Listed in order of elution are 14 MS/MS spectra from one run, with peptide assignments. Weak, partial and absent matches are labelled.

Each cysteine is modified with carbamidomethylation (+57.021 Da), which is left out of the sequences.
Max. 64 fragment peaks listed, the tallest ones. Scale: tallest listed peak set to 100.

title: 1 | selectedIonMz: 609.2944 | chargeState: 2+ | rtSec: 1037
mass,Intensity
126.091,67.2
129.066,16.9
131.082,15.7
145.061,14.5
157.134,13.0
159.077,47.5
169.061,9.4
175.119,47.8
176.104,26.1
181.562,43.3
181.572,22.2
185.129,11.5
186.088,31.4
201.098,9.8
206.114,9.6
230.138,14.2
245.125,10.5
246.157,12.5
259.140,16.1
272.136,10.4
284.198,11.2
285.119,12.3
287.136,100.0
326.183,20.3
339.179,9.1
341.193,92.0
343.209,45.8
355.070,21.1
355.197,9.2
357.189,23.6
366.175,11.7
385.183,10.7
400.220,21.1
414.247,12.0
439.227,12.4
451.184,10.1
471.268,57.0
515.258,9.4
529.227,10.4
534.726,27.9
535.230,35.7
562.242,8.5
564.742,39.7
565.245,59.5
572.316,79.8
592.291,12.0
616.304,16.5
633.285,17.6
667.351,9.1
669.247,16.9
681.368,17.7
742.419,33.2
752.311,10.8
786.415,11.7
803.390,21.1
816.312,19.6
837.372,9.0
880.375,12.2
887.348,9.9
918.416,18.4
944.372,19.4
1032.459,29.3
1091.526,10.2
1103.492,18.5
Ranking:
1. IANDK[Acetyl]DDEVR via the M+1 peak [0.80]
Measured neutral mass: 1216.574 Da (M+1 peak)
Peak labels: 126.091: imm(K(ac)-NH3), 175.119: y1, 1032.459: y8, 803.390: y6, 1103.492: y9, 918.416: y7, 633.285: y5, 157.134: a2, 185.129: b2

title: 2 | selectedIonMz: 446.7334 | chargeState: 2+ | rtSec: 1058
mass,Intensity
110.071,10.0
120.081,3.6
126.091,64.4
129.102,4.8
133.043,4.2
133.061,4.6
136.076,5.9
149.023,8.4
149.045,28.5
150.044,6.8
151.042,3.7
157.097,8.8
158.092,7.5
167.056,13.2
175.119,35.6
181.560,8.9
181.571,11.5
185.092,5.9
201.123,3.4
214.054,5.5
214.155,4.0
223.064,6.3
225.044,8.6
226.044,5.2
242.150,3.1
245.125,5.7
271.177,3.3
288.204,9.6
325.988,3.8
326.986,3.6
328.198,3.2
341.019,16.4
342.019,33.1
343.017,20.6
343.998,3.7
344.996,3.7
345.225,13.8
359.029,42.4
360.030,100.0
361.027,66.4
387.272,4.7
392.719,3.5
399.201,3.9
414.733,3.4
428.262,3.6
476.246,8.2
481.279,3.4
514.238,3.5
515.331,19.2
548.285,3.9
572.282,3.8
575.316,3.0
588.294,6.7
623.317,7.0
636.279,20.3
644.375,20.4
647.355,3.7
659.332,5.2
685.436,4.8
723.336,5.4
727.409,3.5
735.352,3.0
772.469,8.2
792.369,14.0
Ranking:
1. TM[Oxidation]EQVIR [0.85]
PTMs: oxidation on M2 | Elemental formula: C36H65N11O13S | Share of listed intensity explained: 15% | Backbone bonds with an ion: 5 of 6 | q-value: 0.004 | Species: Saccharomyces cerevisiae | Measured neutral mass: 891.452 Da | Termini: one end was not made by the enzyme
Peak labels: 175.119: y1, 644.375: y5, 515.331: y4, 288.204: y2, 158.092: y1-NH3, 185.092: b2-CH4SO, 387.272: y3, 727.409: y6-CH4SO, 414.733: parent-CH4SO 2+, 271.177: y2-NH3

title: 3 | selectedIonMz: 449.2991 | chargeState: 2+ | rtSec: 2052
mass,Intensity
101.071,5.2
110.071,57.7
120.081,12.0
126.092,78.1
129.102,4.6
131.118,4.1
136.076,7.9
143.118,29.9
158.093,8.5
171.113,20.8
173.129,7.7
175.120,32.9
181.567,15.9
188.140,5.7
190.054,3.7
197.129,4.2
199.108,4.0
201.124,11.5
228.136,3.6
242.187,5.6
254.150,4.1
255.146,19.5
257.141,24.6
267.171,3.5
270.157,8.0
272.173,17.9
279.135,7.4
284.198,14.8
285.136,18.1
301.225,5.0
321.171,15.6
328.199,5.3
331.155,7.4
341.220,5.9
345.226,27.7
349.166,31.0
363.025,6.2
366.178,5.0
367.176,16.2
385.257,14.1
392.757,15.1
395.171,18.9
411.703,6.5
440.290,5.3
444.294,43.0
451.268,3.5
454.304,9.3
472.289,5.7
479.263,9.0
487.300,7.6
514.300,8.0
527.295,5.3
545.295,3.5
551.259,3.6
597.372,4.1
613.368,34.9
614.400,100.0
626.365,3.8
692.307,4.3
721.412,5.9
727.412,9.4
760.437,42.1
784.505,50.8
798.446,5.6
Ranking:
1. LK[Acetyl]K[Acetyl]VGIR [0.90]
PTMs: acetylation on K2 and acetylation on K3 | Elemental formula: C41H76N12O10 | Share of listed intensity explained: 43% | Backbone bonds with an ion: 5 of 6 | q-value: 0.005 | Species: Saccharomyces cerevisiae | Measured neutral mass: 896.584 Da
Peak labels: 614.400: y5, 126.092: imm(K(ac)-NH3), 784.505: y6, 444.294: y4, 175.120: y1, 143.118: imm(K(ac)), 345.226: y3, 392.757: y6 2+, 284.198: b2, 454.304: b3, 158.093: y1-NH3, 440.290: parent-H2O 2+, 328.199: y3-NH3, 597.372: y5-NH3, 267.171: b2-NH3

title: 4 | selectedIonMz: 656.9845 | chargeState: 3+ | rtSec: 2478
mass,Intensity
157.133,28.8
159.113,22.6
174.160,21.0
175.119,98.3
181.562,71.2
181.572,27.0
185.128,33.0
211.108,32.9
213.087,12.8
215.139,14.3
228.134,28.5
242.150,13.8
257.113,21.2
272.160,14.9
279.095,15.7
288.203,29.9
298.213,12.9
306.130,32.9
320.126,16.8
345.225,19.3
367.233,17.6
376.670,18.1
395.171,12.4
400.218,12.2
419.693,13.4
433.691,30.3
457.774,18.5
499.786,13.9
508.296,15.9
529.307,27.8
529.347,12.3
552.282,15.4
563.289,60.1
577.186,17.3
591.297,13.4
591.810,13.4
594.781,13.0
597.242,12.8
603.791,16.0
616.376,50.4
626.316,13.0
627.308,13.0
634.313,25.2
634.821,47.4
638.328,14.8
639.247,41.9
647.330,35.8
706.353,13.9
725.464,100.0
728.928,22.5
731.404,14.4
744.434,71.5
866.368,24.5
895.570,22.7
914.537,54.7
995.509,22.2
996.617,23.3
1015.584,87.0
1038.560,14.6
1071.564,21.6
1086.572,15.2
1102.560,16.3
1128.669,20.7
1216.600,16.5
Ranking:
1. DDRDHINPDDLM[Oxidation]K[Acetyl]AVR via the M+1 peak [0.65]
Measured neutral mass: 1967.932 Da (M+1 peak)
Peak labels: 175.119: y1, 639.247: b5, 433.691: b7 2+, 866.368: b7, 345.225: y3, 376.670: b6 2+, 320.126: b5 2+, 1216.600: y10, 1102.560: y9, 1038.560: y9-CH4SO, 597.242: b10 2+

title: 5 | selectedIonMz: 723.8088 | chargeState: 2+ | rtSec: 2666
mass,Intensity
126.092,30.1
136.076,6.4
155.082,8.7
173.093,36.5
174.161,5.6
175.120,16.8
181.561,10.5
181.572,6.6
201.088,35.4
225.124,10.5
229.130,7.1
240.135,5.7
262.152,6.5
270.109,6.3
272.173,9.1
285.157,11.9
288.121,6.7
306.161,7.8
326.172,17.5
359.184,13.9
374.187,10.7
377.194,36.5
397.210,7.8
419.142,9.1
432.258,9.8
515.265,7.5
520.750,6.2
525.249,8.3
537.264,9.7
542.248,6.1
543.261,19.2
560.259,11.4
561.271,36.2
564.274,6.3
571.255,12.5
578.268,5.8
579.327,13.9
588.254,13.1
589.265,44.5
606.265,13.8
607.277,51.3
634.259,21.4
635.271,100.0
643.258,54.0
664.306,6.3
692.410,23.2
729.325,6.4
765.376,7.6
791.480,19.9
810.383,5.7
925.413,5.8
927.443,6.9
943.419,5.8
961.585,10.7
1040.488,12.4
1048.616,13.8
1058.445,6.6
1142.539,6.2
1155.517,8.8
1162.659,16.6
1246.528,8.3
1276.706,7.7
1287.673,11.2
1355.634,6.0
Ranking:
1. AESTDDVDYIM[Dioxidation]R [0.50]
Measured neutral mass: 1445.603 Da
Peak labels: 173.093: a2, 201.088: b2, 175.120: y1, 1246.528: y10, 288.121: b3, 1058.445: y8, 729.325: y5, 136.076: imm(Y), 270.109: b3-H2O, 925.413: y7-H2O, 943.419: y7, 810.383: y6-H2O

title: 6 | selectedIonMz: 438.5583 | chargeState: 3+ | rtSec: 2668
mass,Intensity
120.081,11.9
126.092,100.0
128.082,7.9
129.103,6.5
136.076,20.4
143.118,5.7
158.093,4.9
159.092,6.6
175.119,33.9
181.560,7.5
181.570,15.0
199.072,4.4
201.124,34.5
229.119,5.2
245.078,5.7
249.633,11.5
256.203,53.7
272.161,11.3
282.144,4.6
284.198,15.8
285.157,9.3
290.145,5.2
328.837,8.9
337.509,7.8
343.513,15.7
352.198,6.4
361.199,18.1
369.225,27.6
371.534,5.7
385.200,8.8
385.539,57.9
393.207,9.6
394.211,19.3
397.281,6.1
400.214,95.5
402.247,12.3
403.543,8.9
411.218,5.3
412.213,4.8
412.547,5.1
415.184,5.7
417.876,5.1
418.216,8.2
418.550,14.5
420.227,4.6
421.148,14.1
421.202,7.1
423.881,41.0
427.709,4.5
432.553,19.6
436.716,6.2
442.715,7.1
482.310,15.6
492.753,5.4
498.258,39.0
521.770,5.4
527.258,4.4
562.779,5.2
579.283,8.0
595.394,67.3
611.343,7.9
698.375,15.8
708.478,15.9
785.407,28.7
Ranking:
1. K[Acetyl]EDLSSIHWR via the M+1 peak [0.85]
PTMs: acetylation on K1 | Elemental formula: C58H89N17O18 | Share of listed intensity explained: 31% | Backbone bonds with an ion: 7 of 9 | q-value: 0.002 | Species: Saccharomyces cerevisiae | Measured neutral mass: 1312.653 Da (M+1 peak)
Peak labels: 126.092: imm(K(ac)-NH3), 498.258: y3, 175.119: y1, 785.407: y6, 432.553: parent-NH3 3+, 361.199: y2, 698.375: y5, 249.633: y3 2+, 272.161: a2, 393.207: y6 2+, 611.343: y4, 159.092: imm(W), 143.118: a1, 415.184: b3, 562.779: y9-H2O 2+, 158.093: y1-NH3, 282.144: b2-H2O

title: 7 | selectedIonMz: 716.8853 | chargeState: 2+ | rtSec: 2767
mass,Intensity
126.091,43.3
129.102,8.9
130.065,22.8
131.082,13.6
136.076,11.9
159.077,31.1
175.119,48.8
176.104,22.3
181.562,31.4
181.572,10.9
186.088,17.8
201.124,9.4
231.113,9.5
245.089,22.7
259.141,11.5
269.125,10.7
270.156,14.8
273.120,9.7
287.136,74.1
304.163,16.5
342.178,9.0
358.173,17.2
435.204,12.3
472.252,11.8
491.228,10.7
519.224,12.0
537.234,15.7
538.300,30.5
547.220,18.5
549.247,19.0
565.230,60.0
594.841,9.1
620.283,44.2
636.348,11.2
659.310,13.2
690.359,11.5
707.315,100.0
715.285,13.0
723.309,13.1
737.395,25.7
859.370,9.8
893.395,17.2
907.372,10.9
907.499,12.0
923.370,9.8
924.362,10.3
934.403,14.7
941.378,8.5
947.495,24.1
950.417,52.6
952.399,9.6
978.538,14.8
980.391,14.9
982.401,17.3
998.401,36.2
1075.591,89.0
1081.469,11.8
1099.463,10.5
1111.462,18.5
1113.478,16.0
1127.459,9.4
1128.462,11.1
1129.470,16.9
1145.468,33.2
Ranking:
1. VTGNISK[Acetyl]FAPEAR via the M+1 peak [0.30]
Measured neutral mass: 1431.756 Da (M+1 peak)
Peak labels: 175.119: y1, 126.091: imm(K(ac)-NH3), 947.495: y8, 358.173: y3-NH3, 472.252: y4, 690.359: y6, 201.124: b2

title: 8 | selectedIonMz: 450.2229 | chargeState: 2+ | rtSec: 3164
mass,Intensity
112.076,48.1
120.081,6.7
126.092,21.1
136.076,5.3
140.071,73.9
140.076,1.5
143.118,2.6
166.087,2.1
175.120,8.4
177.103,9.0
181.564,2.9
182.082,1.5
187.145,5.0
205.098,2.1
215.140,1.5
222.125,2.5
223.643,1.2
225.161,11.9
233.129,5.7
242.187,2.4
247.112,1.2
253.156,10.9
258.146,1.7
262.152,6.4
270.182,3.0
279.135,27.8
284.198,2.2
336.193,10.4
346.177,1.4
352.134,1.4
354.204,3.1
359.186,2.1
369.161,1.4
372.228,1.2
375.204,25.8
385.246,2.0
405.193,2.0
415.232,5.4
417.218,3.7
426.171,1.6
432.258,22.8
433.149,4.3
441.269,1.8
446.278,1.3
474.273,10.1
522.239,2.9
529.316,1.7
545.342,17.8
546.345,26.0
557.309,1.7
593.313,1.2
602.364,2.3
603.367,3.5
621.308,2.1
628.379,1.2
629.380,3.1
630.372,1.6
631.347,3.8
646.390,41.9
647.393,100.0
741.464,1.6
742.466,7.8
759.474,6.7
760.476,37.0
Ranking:
1. GFK[Acetyl]VM[Oxidation]PY [0.65]
Measured neutral mass: 898.431 Da
Peak labels: 279.135: y2, 375.204: b3, 126.092: imm(K(ac)-NH3), 474.273: b4, 177.103: a2, 120.081: imm(F), 136.076: imm(Y), 631.347: y5-CH4SO, 143.118: imm(K(ac)), 621.308: b5, 205.098: b2, 557.309: b5-CH4SO, 426.171: y3, 182.082: y1, 446.278: a4, 593.313: a5

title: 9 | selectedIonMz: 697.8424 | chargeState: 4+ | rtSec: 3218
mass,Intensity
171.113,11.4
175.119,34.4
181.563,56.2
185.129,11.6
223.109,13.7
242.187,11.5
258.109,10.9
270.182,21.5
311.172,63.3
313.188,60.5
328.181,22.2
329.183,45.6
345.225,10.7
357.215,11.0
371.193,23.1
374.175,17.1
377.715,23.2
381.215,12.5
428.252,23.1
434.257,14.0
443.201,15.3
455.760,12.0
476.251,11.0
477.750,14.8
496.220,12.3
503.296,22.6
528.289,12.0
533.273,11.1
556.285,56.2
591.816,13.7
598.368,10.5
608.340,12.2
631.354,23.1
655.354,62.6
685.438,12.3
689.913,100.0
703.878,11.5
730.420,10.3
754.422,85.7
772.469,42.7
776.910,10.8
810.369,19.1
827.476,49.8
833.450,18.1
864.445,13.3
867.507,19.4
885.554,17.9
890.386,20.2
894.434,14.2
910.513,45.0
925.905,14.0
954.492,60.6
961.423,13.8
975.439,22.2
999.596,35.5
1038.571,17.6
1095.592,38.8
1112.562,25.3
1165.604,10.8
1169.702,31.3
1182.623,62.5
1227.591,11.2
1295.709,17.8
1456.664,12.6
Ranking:
1. RGDNIVVLAACYN[Deamidated]NDGTPNK[Acetyl]FNHR [0.45]
2. RGDNIVVLAACYNN[Deamidated]DGTPNK[Acetyl]FNHR [0.40]
Species: Saccharomyces cerevisiae | Measured neutral mass: 2787.340 Da
Peak labels under the best match: 754.422: b7, 655.354: b6, 954.492: y7, 556.285: b5, 175.119: y1, 1112.562: y9, 377.715: b7 2+, 328.181: b6 2+, 890.386: y14 2+, 867.507: b8, 810.369: y13 2+, 443.201: b4, 477.750: y7 2+, 434.257: b8 2+, 925.905: y15 2+, 961.423: y16 2+, 1456.664: y12, 528.289: a5, 1227.591: y10

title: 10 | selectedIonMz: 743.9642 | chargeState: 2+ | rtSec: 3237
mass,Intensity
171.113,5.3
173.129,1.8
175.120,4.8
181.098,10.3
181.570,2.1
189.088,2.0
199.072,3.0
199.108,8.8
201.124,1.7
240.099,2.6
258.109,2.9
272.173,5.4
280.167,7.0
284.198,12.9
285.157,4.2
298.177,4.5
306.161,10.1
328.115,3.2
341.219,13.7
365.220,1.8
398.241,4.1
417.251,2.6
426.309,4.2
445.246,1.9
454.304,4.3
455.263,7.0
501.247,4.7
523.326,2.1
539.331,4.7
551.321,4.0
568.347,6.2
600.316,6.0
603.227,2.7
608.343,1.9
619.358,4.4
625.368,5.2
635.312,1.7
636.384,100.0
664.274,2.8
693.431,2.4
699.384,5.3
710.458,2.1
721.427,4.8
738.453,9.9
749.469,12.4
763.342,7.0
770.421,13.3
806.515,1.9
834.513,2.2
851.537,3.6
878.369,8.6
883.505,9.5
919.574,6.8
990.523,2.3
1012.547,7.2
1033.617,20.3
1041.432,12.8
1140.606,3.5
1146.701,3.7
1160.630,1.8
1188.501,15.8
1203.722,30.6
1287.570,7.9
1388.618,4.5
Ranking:
1. IK[Acetyl]GINK[Acetyl]IPPK[Acetyl]PR [0.90]
PTMs: acetylation on K2, acetylation on K6 and acetylation on K10 | Elemental formula: C69H119N19O17 | Share of listed intensity explained: 60% | Backbone bonds with an ion: 10 of 11 | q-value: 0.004 | Measured neutral mass: 1485.914 Da
Peak labels: 636.384: y5, 1203.722: y10, 1033.617: y8, 341.219: b3, 284.198: b2, 749.469: y6, 738.453: b6, 455.263: K[Acetyl]GIN internal, 919.574: y7, 568.347: b5, 272.173: y2, 171.113: GI internal, 721.427: b6-NH3, 175.120: y1, 539.331: y4, 619.358: y5-NH3, 454.304: b4, 285.157: NK[Acetyl] internal, 426.309: a4, 398.241: INK[Acetyl] internal, 551.321: b5-NH3, 1146.701: y9, 851.537: b7, 834.513: b7-NH3, 523.326: b9 2+, 710.458: a6, 365.220: PPK[Acetyl] internal

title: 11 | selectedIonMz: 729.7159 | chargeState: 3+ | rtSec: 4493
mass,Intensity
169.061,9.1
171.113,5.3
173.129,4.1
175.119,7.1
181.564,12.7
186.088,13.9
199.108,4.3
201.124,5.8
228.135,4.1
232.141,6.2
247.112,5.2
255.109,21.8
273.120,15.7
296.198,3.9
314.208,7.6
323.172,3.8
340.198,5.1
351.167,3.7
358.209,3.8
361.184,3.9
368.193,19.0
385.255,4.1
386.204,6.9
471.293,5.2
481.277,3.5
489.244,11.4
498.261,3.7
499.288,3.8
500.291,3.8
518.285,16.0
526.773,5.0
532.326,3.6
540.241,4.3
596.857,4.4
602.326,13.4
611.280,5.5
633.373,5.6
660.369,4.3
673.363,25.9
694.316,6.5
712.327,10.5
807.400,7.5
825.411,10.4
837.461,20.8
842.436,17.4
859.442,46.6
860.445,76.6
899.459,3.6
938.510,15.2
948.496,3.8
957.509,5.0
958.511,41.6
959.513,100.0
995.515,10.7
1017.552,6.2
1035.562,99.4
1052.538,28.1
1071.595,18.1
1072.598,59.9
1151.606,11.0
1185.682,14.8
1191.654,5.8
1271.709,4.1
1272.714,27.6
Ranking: no confident match
Measured neutral mass: 2186.126 Da

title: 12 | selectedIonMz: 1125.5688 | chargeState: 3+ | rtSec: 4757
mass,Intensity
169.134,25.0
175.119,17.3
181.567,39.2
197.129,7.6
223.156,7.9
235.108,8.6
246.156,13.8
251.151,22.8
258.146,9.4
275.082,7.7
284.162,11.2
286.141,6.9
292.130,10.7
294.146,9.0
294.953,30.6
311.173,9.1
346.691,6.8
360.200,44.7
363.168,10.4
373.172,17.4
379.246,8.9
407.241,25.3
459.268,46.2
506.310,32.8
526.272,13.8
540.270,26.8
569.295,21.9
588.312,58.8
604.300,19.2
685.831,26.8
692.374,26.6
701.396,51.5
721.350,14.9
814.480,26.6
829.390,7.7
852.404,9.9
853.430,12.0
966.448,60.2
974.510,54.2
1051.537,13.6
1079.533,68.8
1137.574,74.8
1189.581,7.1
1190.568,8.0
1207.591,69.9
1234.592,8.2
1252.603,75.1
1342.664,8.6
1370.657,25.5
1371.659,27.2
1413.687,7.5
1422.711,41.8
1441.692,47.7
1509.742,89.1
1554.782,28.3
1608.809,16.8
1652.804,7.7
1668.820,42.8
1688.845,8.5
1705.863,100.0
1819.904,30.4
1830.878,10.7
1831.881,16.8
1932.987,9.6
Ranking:
1. HLGVVGECNIQYALNPVSK[Acetyl]DYCIIEVNAR via the M+1 peak [0.99]
PTMs: acetylation on K19 | Elemental formula: C147H233N41O46S2 | Share of listed intensity explained: 92% | Backbone bonds with an ion: 25 of 28 | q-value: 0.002 | Species: Saccharomyces cerevisiae | Measured neutral mass: 3373.685 Da (M+1 peak)
Peak labels: 1705.863: y14, 1509.742: y12, 1252.603: y10, 1137.574: y9, 1207.591: b11, 1079.533: b10, 966.448: b9, 588.312: y5, 974.510: y8, 701.396: y6, 1441.692: b13, 459.268: y4, 360.200: y3, 1668.820: b15, 1422.711: y11, 506.310: b5, 1819.904: y15, 1554.782: b14, 1371.659: b12 iso1, 540.270: b10 2+, 685.831: b12 2+, 814.480: y7, 692.374: b7, 1370.657: b12, 407.241: b4, 169.134: PV-CO internal, 251.151: b2, 569.295: y9 2+, 604.300: b11 2+, 373.172: SK[Acetyl]D internal, 175.119: y1, 1608.809: y13, 721.350: b13 2+, 246.156: y2, 1051.537: a10, 853.430: y14 2+, 284.162: PVS internal, 292.130: QY internal, 363.168: QYA internal, 852.404: b8, 1932.987: y16, 258.146: SK[Acetyl] internal, 311.173: NPV internal, 379.246: a4, 1342.664: a12, 235.108: YA internal, 1688.845: y14-NH3, 1234.592: y10-H2O, 1190.568: b11-NH3, 223.156: a2, 275.082: CN internal, 197.129: PV internal, 1189.581: b11-H2O, 286.141: K[Acetyl]D internal, 346.691: b7 2+

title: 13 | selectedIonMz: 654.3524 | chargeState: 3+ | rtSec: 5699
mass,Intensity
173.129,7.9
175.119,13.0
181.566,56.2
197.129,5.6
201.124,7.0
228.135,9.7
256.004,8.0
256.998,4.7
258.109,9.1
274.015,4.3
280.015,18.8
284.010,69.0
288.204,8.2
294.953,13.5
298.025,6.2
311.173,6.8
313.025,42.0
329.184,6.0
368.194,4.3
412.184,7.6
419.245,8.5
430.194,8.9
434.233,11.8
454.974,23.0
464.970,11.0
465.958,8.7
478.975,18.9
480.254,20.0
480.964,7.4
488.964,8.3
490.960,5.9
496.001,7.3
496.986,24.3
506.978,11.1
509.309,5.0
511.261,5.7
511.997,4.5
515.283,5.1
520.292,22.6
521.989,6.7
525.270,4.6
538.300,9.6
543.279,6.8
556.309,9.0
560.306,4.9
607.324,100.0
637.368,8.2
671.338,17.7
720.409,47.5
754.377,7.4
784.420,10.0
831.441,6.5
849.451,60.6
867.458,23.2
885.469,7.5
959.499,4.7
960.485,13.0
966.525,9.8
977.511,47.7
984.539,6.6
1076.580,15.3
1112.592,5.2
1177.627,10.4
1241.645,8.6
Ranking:
1. IGDGSLQLTVQEISTMIR [0.99]
PTMs: none | Elemental formula: C83H145N23O29S | Share of listed intensity explained: 56% | Backbone bonds with an ion: 13 of 17 | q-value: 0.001 | Measured neutral mass: 1960.035 Da | Termini: one end was not made by the enzyme
Peak labels: 607.324: y5, 849.451: y7, 977.511: y8, 720.409: y6, 867.458: b9-H2O, 520.292: y4, 480.254: y8-H2O 2+, 671.338: b7, 1076.580: y9, 175.119: y1, 960.485: y8-NH3, 1177.627: y10, 784.420: b8, 966.525: b10-H2O, 228.135: VQ internal, 258.109: QE internal, 430.194: b5, 1241.645: b12, 419.245: y3, 288.204: y2, 173.129: SL-CO internal, 412.184: b5-H2O, 885.469: b9, 201.124: SL internal, 311.173: SLQ-H2O internal, 543.279: b6, 984.539: b10, 831.441: y7-H2O, 329.184: SLQ internal, 1112.592: b11, 515.283: a6, 959.499: y8-H2O, 525.270: b6-H2O

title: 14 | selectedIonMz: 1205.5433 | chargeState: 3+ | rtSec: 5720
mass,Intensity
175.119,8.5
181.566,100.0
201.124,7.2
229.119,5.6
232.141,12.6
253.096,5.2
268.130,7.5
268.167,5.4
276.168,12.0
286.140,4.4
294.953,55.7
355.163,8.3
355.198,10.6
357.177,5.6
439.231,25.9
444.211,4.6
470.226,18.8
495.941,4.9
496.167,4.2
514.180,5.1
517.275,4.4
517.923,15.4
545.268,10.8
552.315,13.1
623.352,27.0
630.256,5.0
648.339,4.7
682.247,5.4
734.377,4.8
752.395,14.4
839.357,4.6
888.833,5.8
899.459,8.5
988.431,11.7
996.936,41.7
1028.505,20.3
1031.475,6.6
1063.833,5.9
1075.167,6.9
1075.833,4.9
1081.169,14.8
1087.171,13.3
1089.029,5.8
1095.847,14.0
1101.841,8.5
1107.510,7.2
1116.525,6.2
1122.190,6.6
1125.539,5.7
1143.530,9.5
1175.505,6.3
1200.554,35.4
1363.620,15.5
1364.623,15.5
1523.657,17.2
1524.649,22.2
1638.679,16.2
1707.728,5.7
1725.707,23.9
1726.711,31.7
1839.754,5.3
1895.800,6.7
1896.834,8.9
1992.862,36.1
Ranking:
1. VEEN[Deamidated]GTWTLFSPTSAPGLSDCYGDEFEALYTR via the M+1 peak [0.90]
PTMs: deamidation on N4 | Elemental formula: C160H229N37O57S | Share of listed intensity explained: 57% | Backbone bonds with an ion: 18 of 31 | Species: Saccharomyces cerevisiae | Measured neutral mass: 3613.608 Da (M+1 peak)
Peak labels: 996.936: y17 2+, 1992.862: y17, 1200.554: y10, 1726.711: y14 iso1, 623.352: y5, 439.231: y3, 1725.707: y14, 1524.649: y12 iso1, 1028.505: y8, 470.226: PGLSD internal, 1523.657: y12, 1638.679: y13, 1364.623: y11 iso1, 1363.620: y11, 752.395: y6, 552.315: y4, 276.168: y2, 988.431: y17-NH3 2+, 355.198: PGLS internal, 1143.530: y9, 899.459: y7, 175.119: y1, 268.130: SPT-H2O internal, 201.124: a2, 1895.800: y16, 1031.475: b9, 229.119: b2, 357.177: PTSA internal, 268.167: PGL internal, 630.256: PGLSDC internal, 734.377: y6-H2O, 286.140: SPT internal

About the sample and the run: The sample material stems from Saccharomyces cerevisiae. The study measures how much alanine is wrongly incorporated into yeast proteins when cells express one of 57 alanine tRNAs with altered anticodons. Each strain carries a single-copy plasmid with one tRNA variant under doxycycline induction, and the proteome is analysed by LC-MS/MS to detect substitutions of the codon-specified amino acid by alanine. The sample: material: cells; medium: medium lacking leucine and uracil. The proteins underwent trypsin digestion. For these measurements the instrument was Orbitrap Eclipse and fragmentation was done by HCD.